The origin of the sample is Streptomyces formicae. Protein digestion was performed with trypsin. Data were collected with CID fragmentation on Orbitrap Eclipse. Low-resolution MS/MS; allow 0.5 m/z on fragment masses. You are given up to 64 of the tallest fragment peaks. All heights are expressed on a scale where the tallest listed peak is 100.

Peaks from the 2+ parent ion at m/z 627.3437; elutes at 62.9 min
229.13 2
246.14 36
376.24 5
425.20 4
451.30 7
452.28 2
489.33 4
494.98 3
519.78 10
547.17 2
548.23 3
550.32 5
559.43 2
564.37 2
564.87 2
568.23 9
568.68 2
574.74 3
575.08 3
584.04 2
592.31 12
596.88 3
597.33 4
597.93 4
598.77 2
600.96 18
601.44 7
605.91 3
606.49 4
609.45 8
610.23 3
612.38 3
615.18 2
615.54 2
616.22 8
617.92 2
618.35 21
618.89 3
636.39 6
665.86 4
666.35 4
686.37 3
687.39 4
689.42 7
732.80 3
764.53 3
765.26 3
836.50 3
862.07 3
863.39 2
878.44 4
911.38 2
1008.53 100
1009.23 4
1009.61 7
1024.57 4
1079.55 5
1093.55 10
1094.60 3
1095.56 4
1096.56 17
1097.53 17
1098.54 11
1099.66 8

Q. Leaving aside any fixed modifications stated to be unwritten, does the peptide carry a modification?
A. Yes, modified as follows: a TMTpro tag on the N-terminus.

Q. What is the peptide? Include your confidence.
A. (+304.21)-AIEAFGDAR [near certain]

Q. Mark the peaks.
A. 246.14: y2, 636.39: y6, 765.26: y7, 878.44: y8, 376.24: b1, 489.33: b2, 689.42: b4, 836.50: b5, 1008.53: b7, 1079.55: b8, 229.13: y2-NH3, 547.17: y5-H2O, 548.23: y5-NH3

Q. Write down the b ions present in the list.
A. b1, b2, b4, b5, b7 and b8.

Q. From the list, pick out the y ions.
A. y2, y6, y7 and y8.

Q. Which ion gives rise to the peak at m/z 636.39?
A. mz=636.39; ion=y6; description=the last 6 residues (AFGDAR), charge 1+

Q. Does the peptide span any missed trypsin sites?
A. No, none.